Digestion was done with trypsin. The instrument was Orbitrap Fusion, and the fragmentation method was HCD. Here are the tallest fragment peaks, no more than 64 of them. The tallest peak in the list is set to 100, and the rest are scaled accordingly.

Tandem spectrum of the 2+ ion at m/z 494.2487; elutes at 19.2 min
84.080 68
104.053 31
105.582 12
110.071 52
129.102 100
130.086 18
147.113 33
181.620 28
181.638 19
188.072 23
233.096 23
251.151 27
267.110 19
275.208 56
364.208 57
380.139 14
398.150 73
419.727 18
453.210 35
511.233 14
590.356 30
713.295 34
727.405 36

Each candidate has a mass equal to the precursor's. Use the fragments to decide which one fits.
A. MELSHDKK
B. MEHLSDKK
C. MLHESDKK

Candidate B, MEHLSDKK.

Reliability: 99%
Matched peaks:
147.11,y1 +K
275.21,y2 +K
590.36,y5 +LSD
727.41,y6 +H
364.21,y6²⁺
398.15,b3 +MEH
511.23,b4 +L
713.30,b6 +SD
129.10,y1-H2O
130.09,y1-NH3
419.73,y7-H2O²⁺
380.14,b3-H2O
233.10,a2
251.15,int. HL
267.11,int. EH
453.21,int. HLSD
84.08,imm K-NH3
104.05,imm M
110.07,imm H